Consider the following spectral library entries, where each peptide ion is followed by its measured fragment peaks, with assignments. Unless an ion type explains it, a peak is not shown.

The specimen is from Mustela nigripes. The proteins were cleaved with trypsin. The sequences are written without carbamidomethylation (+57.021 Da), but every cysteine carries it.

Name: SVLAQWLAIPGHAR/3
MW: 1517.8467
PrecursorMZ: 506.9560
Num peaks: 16
175.119 18 y1
185.129 9 LA internal
187.108 31 b2
200.104 15 AQ internal
269.149 21 y5^2
315.145 5 QW internal
386.182 6 AQW internal
428.230 5 QWL internal
440.235 9 y4
499.268 7 LAQW internal
520.264 11 y5-NH3
537.289 100 y5
650.376 18 y6
721.409 44 y7
834.495 24 y8
1020.566 14 y9
Estimated confidence: firm